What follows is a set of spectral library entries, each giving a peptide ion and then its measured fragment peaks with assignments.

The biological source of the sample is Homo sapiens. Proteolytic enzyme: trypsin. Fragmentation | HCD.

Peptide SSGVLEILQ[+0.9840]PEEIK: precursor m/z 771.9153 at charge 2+
129.1021 167 y1-H2O
147.1126 60 y1
157.0605 59 b2-H2O
175.0712 54 b2
214.0818 320 b3-H2O
215.1385 57 int(LE-CO)
227.1021 60 int(Q[+0.9840]P)
232.0922 342 b3
243.1334 214 int(LE)
244.1293 70 int(SGV)
260.1965 95 y2
285.1555 80
303.1656 522 a4
313.1499 100 b4-H2O
331.1603 368 b4
356.1447 208 int(Q[+0.9840]PE)
356.2159 104 int(LEI)
371.2276 89 y3-H2O
389.2382 74 y3
399.2230 96 int(GVLE)
416.2491 99 a5
426.2333 106 b5-H2O
441.2339 50
444.2443 122 b5
467.1782 52
469.2294 149 int(LQ[+0.9840]PE)
545.2903 57 a6
555.2759 123 b6-H2O
573.2865 160 b6
598.2642 67
615.3335 999 y5
686.3703 88 b7
711.3557 83
726.3647 203 y6-H2O
744.3753 308 y6
857.4594 613 y7
970.5439 464 y8
1081.5737 78 y9-H2O
1099.5867 476 y9
1212.6705 469 y10
Estimated confidence: 0.99

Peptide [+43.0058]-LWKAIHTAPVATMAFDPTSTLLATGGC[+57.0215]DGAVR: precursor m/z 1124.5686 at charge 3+
268.1628 74 int(APV)
351.1642 114
351.2022 86
369.1754 122
402.2448 341 y4
466.1913 71
580.8282 70 b10²⁺
616.3592 74
657.8682 298 b12-H2O²⁺
666.8714 133 b12²⁺
734.3231 298 y7
767.9141 73 b14²⁺
788.3860 98 y16²⁺
791.3438 708 y8
833.3832 110
892.3924 821 y9
893.3821 310
921.5305 78
945.4174 86 y10-H2O
946.5438 99
963.4295 999 y10
1076.5127 702 y11
1160.6539 130 b10
1189.5970 277 y12
1231.6915 138 b11
1290.6459 191 y13
1314.7343 76 b12-H2O
1332.7286 95 b12
1377.6815 136 y14
1478.7188 77 y15
1479.7415 72
1534.8170 95 b14
1557.7756 78 y16-H2O
1575.7792 647 y16
1681.8889 114 b15
1690.8108 176 y17
1692.7949 84
1753.9084 139
1796.9116 306 b16
1837.8589 106 y18
Estimated confidence: 0.98

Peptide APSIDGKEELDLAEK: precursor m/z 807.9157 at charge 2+
120.0813 510
129.1022 661 y1-H2O
130.0866 209 y1-NH3
136.0755 785
141.1023 502 a2
147.1126 679 y1
156.0770 492
169.0971 439 b2
235.1192 678
238.1185 339 b3-H2O
249.1593 819
253.1289 746
256.1285 654 b3
258.1437 527 y2-H2O
276.1540 611 y2
277.1544 999
341.2189 354
347.1909 429 y3
424.2219 500
460.2773 702 y4
484.2382 674 b5
660.2833 339
709.3459 655
723.8732 195 y13²⁺
772.3969 596 y14²⁺
772.8930 633 y14²⁺ 13C
798.9083 685 precursor-H2O²⁺
838.3951 201
946.4787 744 y8
949.3571 796
1077.4082 753
1083.9352 318
1131.5885 885 y10
1155.5361 587 b11
1156.5583 343
1190.5012 389
1246.6027 693 y11
1247.6246 433
1359.7019 336 y12
1446.7313 358 y13
Estimated confidence: 0.99

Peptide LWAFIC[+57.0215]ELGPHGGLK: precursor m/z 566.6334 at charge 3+
120.0808 412 imm(F)
129.1028 81 y1-H2O
130.0650 107
132.0812 99
141.1021 550
147.1132 102 y1
159.0917 139 imm(W)
175.1190 84
185.1646 675
187.0864 180
191.1174 200
199.1804 73
213.1595 521
219.1125 230
233.1646 155
258.1230 96
272.1752 418 a2
274.1229 100
290.0812 115
300.1702 304 b2
331.2076 83
332.1981 75 int(AFI)
374.2381 159 y4
403.1604 129 int(IC[+57.0215]E)
432.2546 131
441.2698 141
534.2655 219 y10²⁺
579.3233 409
590.8085 116 y11²⁺
608.3496 123 y6
665.3719 468 y7
692.4094 366
699.8636 100 y13²⁺
778.4581 252 y8
807.4340 580
907.4959 187 y9
920.5181 999
1033.6017 73
1067.5273 401 y10
1180.6112 158 y11
Estimated confidence: 0.99